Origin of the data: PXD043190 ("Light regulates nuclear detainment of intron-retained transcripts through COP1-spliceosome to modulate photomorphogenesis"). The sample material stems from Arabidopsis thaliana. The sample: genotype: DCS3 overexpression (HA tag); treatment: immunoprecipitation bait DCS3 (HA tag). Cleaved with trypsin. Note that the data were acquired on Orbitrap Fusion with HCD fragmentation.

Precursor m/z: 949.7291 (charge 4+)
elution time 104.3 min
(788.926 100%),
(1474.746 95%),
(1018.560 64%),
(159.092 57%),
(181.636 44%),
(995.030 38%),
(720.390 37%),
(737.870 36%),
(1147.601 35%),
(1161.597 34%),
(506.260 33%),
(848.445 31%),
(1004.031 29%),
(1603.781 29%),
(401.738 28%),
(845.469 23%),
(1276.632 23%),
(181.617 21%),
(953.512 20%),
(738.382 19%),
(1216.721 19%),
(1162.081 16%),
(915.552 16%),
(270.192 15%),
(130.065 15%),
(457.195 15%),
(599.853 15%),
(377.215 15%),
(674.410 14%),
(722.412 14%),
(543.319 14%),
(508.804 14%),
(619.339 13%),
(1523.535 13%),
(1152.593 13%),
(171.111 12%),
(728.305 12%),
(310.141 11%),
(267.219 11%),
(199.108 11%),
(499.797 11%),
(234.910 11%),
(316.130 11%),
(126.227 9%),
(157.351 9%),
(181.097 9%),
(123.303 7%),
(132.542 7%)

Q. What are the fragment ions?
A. 377.215 y3 +TTR, 506.260 y4 +E, 619.339 y5 +I, 720.390 y6 +T, 848.445 y7 +Q, 1018.560 y9 +GL, 1147.601 y10 +E, 1276.632 y11 +E, 1474.746 y13 +PT, 737.870 y13 2+, 1603.781 y14 +E, 270.192 b2 +RI, 674.410 b6, 401.738 b7 2+ +Q, 915.552 b8 +I, 508.804 b9 2+ +T, 1216.721 b11 +SI, 788.926 b15 2+, 845.469 b16 2+ +I, 953.512 b18 2+ +TD, 1004.031 b19 2+ +T, 1161.597 b21 2+ +WE, 499.797 b9-H2O 2+, 543.319 b10-H2O 2+, 599.853 b11-H2O 2+, 722.412 b14-H2O 2+, 995.030 b19-H2O 2+, 1152.593 b21-H2O 2+, 171.111 internal GL, 181.097 internal PT-H2O, 199.108 internal PT, 316.130 internal WE, 457.195 internal EPTE, 159.092 immonium W

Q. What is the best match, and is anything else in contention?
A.
  RIPGLHQITSIGSTDITDTWEPTEEGLQTIETTR, secure, 99%

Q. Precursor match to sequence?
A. The m/z should be 949.7313 in theory, so the error is -2.4 ppm.

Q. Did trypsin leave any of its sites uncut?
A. After R1; 1 in total.